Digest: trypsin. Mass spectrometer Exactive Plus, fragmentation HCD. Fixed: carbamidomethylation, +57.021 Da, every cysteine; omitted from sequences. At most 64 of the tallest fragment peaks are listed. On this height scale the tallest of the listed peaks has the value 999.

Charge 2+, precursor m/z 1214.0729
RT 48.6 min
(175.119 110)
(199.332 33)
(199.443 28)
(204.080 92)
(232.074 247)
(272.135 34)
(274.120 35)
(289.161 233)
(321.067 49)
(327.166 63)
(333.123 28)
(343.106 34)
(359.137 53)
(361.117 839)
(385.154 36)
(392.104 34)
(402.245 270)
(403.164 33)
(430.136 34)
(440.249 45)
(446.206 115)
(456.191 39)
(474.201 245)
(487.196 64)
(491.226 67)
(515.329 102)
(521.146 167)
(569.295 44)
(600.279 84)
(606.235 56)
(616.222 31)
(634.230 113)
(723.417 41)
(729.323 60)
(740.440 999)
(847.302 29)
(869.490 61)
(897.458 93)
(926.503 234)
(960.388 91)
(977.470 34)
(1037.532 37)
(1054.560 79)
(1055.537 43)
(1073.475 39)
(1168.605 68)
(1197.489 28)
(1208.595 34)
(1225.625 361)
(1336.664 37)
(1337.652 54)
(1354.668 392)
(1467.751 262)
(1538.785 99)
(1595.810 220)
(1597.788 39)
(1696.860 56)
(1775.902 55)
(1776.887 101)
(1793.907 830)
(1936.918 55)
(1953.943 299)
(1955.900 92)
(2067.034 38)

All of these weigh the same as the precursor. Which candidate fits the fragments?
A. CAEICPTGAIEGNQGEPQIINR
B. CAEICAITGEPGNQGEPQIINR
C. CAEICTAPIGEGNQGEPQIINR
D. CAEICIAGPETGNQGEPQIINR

A; CAEICPTGAIEGNQGEPQIINR. b and y ions that find a matching peak: 25 for A, 19 for B, 21 for C and 19 for D.

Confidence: very high, 99%
Peak labels: 175.12 (y1), 289.16 (y2), 402.25 (y3), 515.33 (y4), 740.44 (y6), 926.50 (y8), 1054.56 (y9), 1168.61 (y10), 1225.63 (y11), 1354.67 (y12), 1467.75 (y13), 1538.79 (y14), 1595.81 (y15), 1696.86 (y16), 1793.91 (y17), 897.46 (y17²⁺), 1953.94 (y18), 977.47 (y18²⁺), 2067.03 (y19), 232.07 (b2), 361.12 (b3), 474.20 (b4), 634.23 (b5), 960.39 (b9), 1073.48 (b10), 272.14 (y2-NH3), 723.42 (y6-NH3), 1037.53 (y9-NH3), 1208.60 (y11-NH3), 1336.66 (y12-H2O), 1337.65 (y12-NH3), 1775.90 (y17-H2O), 1776.89 (y17-NH3), 1936.92 (y18-NH3), 343.11 (b3-H2O), 456.19 (b4-H2O), 616.22 (b5-H2O), 204.08 (a2), 333.12 (a3), 446.21 (a4), 606.24 (a5), 274.12 (int. IC), 327.17 (int. PTGA), 359.14 (int. CPT), 385.15 (int. EIC-H2O), 403.16 (int. EIC), 440.25 (int. PTGAI), 569.30 (int. PTGAIE)